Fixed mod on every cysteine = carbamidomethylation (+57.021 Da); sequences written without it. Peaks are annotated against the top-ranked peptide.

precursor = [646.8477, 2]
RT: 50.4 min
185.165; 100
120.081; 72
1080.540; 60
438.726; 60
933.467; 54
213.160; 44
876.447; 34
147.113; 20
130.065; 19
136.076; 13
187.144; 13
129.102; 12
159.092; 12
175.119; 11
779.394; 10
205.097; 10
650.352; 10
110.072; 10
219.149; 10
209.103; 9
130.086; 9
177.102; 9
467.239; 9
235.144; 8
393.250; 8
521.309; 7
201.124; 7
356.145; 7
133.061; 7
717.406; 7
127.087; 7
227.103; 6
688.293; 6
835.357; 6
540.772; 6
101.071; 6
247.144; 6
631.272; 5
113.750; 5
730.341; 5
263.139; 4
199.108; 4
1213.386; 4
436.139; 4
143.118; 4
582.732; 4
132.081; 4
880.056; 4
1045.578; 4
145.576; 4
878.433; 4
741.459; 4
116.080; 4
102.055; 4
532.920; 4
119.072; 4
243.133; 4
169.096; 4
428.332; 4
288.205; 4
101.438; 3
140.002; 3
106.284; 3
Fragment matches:
m/z 147.113: y1
m/z 393.250: y3
m/z 521.309: y4
m/z 650.352: y5
m/z 779.394: y6
m/z 876.447: y7
m/z 438.726: y7^2+
m/z 933.467: y8
m/z 467.239: y8^2+
m/z 1080.540: y9
m/z 540.772: y9^2+
m/z 213.160: b2
m/z 129.102: y1-18
m/z 130.086: y1-17
m/z 185.165: a2
m/z 177.102: int(FG-28)
m/z 199.108: int(PE-28)
m/z 205.097: int(FG)
m/z 219.149: int(VF-28)
m/z 227.103: int(PE)
m/z 247.144: int(VF)
m/z 356.145: int(PEE)
m/z 631.272: int(PEEQF)
m/z 730.341: int(PEEQFV)
m/z 101.071: imm Q
m/z 102.055: imm E
m/z 120.081: imm F
Assignment: LVFGPEEQFVK
Match confidence: confident, 99%
Modifications: none
Molecular formula: C62H93N13O17
Mass error: -0.3 ppm
Share of listed intensity explained: 73%
Bonds covered: 8 of 10
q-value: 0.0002
Protein: Uncharacterized protein Rv1260 (Rv1260, P9WM51)
Position in protein: 165-175
Protein's organism: Mycobacterium tuberculosis
Neutral mass: 1291.681 Da
Order not fixed by the main ion series: L1-V2, F9-V10

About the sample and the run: Species listed for the study: Homo sapiens and Mycobacterium tuberculosis H37Rv. Conditions of this sample: material: exhaled breath condensate; extract: total protein, trypsin digest. Protein cleavage by trypsin. Data acquired on Q Exactive HF-X.